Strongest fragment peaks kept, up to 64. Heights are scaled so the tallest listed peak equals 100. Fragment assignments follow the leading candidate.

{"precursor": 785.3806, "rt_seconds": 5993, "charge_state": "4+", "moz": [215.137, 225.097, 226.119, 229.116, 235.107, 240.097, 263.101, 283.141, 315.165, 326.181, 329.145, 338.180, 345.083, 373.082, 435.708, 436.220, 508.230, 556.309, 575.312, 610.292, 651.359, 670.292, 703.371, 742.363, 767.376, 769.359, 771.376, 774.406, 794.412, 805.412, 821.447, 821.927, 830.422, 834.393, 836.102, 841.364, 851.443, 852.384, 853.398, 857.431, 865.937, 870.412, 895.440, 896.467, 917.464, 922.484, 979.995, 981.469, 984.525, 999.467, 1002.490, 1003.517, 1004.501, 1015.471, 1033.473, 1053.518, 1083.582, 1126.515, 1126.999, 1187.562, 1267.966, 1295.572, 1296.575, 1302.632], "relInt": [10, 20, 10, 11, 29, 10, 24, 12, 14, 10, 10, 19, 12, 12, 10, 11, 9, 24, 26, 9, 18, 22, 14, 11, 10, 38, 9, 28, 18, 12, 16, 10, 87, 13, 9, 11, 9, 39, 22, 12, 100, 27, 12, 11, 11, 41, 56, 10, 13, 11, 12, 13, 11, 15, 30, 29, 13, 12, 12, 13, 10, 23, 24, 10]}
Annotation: 575.312 [y5], 703.371 [y6 +Q], 774.406 [y7 +A], 830.422 [y15 2+], 865.937 [y16 2+ +A], 922.484 [y17 2+ +I], 979.995 [y18 2+ +D], 1053.518 [y19 2+ +F], 225.097 [b2 +SH], 338.180 [b3 +L], 670.292 [b6 +W(diox)GG], 769.359 [b7 +V], 870.412 [b8 +T], 435.708 [b8 2+], 1033.473 [b9 +Y], 1295.572 [b11 +FD], 1126.515 [b20 2+], 857.431 [y16-NH3 2+], 852.384 [b8-H2O], 1015.471 [b9-H2O], 508.230 [b9-H2O 2+], 215.137 [TL internal], 229.116 [DI internal], 235.107 [FD-CO internal], 263.101 [FD internal], 315.165 [GGVT internal], 1296.575 [b11 isotope]
Possible peptides:
#1 SHLW(diox)GGVTYFDIAGERPGEFIAQTLADR [0.85]
#2 another sequence or form [0.15]
Modifications: dioxidation on W4
Formula: C141H208N38O44
Source protein: Lipoprotein (NITMOv2_0584, A0A0K2G7W4)
Protein positions: 68-95
Organism: Nitrospira moscoviensis

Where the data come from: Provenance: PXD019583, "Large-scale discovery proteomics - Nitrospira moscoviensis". The sample was obtained from Nitrospira moscoviensis. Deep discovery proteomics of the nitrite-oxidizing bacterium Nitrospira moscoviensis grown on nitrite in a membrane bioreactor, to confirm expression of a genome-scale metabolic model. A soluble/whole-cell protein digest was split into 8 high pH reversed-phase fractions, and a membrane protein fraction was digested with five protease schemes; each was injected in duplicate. Sample conditions: run type: fraction series; strain: M-1; genome: NZ_CP011801.1; material: cells; medium: NOB mineral salts medium with nitrite; setting: membrane bioreactor, steady state; extract: soluble protein fraction, high pH reversed-phase fractionated; fraction: high pH fraction 8. The protein sample was treated with trypsin for digestion. The measurements were made on Q Exactive.